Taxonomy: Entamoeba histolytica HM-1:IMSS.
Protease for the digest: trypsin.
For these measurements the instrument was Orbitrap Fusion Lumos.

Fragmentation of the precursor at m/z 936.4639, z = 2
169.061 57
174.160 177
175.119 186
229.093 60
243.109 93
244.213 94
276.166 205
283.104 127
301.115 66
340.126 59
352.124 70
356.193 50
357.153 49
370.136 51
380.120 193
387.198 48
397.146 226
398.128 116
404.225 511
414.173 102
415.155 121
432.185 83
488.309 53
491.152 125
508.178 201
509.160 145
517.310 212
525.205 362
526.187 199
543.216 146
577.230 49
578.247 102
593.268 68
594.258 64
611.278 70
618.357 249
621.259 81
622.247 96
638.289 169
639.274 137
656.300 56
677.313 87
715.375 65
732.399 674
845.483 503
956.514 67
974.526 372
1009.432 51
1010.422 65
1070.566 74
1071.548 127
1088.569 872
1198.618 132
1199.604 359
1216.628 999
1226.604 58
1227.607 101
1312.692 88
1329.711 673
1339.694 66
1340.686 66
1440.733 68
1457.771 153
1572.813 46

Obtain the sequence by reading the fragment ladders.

A neutral mass of 1870.913 Da follows from the precursor at m/z 936.4639 with charge 2+.

y ladder from the C-terminus, baseline water + proton = 19.018:
y1 175.119: +156.101 = R
y2 276.166: +101.047 = T
y3 404.225: +128.059 = Q
y4 517.310: +113.085 = L/I
y5 618.357: +101.047 = T
y6 732.399: +114.042 = N
y7 845.483: +113.084 = L/I
y8 974.526: +129.043 = E
y9 1088.569: +114.043 = N
y10 1216.628: +128.059 = Q
y11 1329.711: +113.083 = L/I
y12 1457.771: +128.060 = Q
Remaining mass between the last y ion and MH+: 414.15 = an unresolved gap

We read the b series from the N-terminus, starting from a proton (1.007):
b(n) 301.115: +300.108 = possibly H + Y, or N + W (order not shown)
b(n) 415.155: +114.040 = N
b(n) 543.216: +128.061 = Q
b(n) 656.300: +113.084 = L/I

Together the steps give {300.108}NQLQNELNTLQTR, with each open stretch written as its mass. Mass does not tell L from I, so L stands for either.

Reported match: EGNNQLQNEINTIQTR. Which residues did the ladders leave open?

EGN accounts for the 300.108 gap (calc. 300.107).
Calculated mass 1870.913 Da; observed 1870.913 Da.

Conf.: 99%
Annotation: 169.061 [b2-H2O] | 175.119 [y1] | 229.093 [internal NN] | 243.109 [internal NQ] | 276.166 [y2] | 283.104 [b3-H2O] | 301.115 [b3] | 356.193 [internal NQL] | 357.153 [internal NNQ] | 387.198 [y3-NH3] | 397.146 [b4-H2O] | 398.128 [b4-NH3] | 404.225 [y3] | 414.173 [internal GNNQ] | 415.155 [b4] | 517.310 [y4] | 525.205 [b5-H2O] | 526.187 [b5-NH3] | 543.216 [b5] | 618.357 [y5] | 638.289 [b6-H2O] | 639.274 [b6-NH3] | 656.300 [b6] | 715.375 [y6-NH3] | 732.399 [y6] | 845.483 [y7] | 956.514 [y8-H2O] | 974.526 [y8] | 1009.432 [b9-H2O] | 1010.422 [b9-NH3] | 1070.566 [y9-H2O] | 1071.548 [y9-NH3] | 1088.569 [y9] | 1198.618 [y10-H2O] | 1199.604 [y10-NH3] | 1216.628 [y10] | 1312.692 [y11-NH3] | 1329.711 [y11] | 1440.733 [y12-NH3] | 1457.771 [y12]